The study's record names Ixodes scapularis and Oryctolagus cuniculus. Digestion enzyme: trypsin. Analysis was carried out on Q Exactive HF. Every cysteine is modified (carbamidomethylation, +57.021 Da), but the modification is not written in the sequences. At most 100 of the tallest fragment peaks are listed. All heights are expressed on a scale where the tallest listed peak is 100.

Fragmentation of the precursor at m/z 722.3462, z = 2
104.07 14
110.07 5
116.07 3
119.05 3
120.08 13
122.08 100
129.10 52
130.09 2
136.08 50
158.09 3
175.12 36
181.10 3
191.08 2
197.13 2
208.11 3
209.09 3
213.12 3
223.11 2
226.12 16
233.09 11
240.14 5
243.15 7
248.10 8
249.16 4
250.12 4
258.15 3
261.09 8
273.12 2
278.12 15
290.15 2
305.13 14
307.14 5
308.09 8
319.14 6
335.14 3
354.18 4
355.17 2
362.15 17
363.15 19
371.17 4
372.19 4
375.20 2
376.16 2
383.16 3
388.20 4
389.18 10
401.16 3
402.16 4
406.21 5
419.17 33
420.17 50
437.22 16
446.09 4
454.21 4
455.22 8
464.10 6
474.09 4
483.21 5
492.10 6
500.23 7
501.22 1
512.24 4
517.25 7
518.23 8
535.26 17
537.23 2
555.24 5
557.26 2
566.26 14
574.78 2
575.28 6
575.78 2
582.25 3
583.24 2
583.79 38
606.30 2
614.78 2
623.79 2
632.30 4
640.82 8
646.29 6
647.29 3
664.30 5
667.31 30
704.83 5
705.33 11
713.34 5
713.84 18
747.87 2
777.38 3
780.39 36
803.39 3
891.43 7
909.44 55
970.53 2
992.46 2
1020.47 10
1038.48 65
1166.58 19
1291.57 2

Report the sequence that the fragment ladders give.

Precursor at m/z 722.3462 and 2+, hence neutral mass 1442.678 Da.

In the y series, reading runs from the C-terminus and begins at water plus a proton (19.018):
y1 175.12: +156.10 = R
y2 290.15: +115.03 = D
y3 437.22: +147.07 = F
y4 566.26: +129.04 = E
y5 667.31: +101.05 = T
y6 780.39: +113.08 = L/I
y7 909.44: +129.05 = E
y8 1038.48: +129.04 = E
y9 1166.58: +128.10 = K
Difference between MH+ and the last y ion: 277.11 = possibly N + Y (order not shown)

The b series is read from the N-terminus and starts from a proton (1.007):
b2 278.12: +277.11 = possibly N + Y (order not shown)
b3 406.21: +128.09 = K
b4 535.26: +129.05 = E
b5 664.30: +129.04 = E
b6 777.38: +113.08 = L/I

Combined: <gap 277.11>KEELTEFDR. These steps give only the mass of each gap. L is written for L/I.

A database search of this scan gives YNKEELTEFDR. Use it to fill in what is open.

YN accounts for the 277.11 gap (calc. 277.106).
Peptide mass: 1442.668 Da (calculated).

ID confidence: 0.99
Marked peaks: y1 (175.12); y2 (290.15); y3 (437.22); y4 (566.26); y5 (667.31); y6 (780.39); y7 (909.44); y8 (1038.48); y9 (1166.58); y9++ (583.79); y10++ (640.82); b2 (278.12); b3 (406.21); b4 (535.26); b5 (664.30); b6 (777.38); y1-NH3 (158.09); y2-NH3 (273.12); y7-H2O (891.43); y8-H2O (1020.47); y9-H2O++ (574.78); y9-NH3++ (575.28); y10-NH3++ (632.30); b2-NH3 (261.09); b3-H2O (388.20); b3-NH3 (389.18); b4-H2O (517.25); b4-NH3 (518.23); b5-H2O (646.29); a2 (250.12); precursor-H2O++ (713.34); precursor-NH3++ (713.84); int(KE-H2O) (240.14); int(NK) (243.15); int(KE) (258.15); immonium F (120.08); immonium Y (136.08)